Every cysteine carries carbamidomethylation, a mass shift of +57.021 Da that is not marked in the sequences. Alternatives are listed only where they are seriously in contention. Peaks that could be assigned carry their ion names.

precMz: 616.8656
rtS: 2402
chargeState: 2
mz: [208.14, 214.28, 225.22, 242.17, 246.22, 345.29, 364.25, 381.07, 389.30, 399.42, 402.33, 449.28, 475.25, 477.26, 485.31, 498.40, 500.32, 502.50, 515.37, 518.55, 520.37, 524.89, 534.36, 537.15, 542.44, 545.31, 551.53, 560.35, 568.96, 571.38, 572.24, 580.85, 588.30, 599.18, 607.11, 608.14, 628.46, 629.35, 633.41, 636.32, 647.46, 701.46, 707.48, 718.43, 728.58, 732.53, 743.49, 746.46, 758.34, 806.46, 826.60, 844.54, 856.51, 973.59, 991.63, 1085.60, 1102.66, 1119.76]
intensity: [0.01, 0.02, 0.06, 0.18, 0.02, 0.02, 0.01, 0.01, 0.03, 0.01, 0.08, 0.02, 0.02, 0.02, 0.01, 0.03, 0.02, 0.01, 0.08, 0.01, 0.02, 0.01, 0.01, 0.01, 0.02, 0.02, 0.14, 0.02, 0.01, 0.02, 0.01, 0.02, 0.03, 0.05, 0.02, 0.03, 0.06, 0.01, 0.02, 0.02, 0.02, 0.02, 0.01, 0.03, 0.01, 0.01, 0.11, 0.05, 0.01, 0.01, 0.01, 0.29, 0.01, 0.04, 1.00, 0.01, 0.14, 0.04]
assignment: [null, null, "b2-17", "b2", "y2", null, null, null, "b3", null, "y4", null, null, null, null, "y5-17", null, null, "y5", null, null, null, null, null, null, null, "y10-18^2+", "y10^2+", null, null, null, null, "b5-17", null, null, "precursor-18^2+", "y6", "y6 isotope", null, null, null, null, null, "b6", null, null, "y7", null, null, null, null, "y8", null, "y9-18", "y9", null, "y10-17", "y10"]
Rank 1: LQFTDILGVVK (secure, 99%)
Monoisotopic mass: 1231.7176 Da | Intensity explained: 79% | Backbone bonds with an ion: 8 of 10 | Precursor neutral mass: 1231.717 Da

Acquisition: Experimental condition: run type: fraction series; organism: Candidatus Nanohaloarchaeum antarcticus with Halorubrum lacusprofundi (enrichment co-culture); material: cells (whole cell protein extract); extract: SDS-PAGE gel slice, in-gel trypsin digest; fraction: gel slice 95-175 kDa. Proteins were proteolysed with trypsin. Instrument of acquisition: Orbitrap Fusion Lumos. Fragment masses are of low resolution, good to about 0.5 m/z.